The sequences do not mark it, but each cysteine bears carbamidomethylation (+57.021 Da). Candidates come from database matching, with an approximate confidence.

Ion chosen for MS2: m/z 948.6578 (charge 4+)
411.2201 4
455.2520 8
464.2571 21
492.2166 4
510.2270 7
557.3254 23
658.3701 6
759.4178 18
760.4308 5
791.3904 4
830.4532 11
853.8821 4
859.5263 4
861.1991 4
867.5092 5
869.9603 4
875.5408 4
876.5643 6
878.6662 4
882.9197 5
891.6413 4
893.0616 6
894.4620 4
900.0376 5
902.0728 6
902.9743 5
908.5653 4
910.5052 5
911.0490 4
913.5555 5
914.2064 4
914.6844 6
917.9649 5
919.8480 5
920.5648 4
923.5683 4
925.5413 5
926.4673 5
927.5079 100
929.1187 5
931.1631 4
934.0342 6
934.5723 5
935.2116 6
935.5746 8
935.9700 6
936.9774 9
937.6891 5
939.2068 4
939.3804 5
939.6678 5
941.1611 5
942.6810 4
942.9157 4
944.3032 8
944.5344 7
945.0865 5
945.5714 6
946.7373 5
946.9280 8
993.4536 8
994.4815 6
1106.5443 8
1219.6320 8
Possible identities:
#1 GHDLSPLASDILTNTS[+79.9663]GS[+79.9663]MDEGDDYLPATTPALEK - doubtful
#2 GHDLSPLASDILTNT[+79.9663]SGS[+79.9663]MDEGDDYLPATTPALEK - doubtful
#3 GHDLSPLASDILT[+79.9663]NTS[+79.9663]GSMDEGDDYLPATTPALEK - doubtful
#4 GHDLSPLASDILTNT[+79.9663]S[+79.9663]GSMDEGDDYLPATTPALEK - doubtful
Too few site-determining ions to place the modification firmly.
Identified fragments under the best match:
927.5079  y9+
557.3254  y5+
464.2571  y9++
759.4178  y7+
830.4532  y8+
1106.5443  b11+
1219.6320  b12+
993.4536  b10+
455.2520  y9-H2O++
510.2270  b5+
658.3701  y6+
492.2166  b5-H2O+
791.3904  b8+
411.2201  PALE internal

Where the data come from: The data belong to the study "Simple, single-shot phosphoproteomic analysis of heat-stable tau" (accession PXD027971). Organisms in this study: Macaca mulatta and Rattus norvegicus. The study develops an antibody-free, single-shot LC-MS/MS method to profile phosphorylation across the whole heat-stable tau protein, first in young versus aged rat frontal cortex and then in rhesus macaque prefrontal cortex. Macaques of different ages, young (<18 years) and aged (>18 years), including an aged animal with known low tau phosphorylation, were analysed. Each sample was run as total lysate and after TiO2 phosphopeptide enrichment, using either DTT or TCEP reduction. Sample details: material: dorsolateral prefrontal cortex; time: 25.3 years of age; age group: aged; extract: heat-stable fraction, TiO2 phosphopeptide enrichment. The protease used was trypsin. Mass spectrometer used: Q Exactive.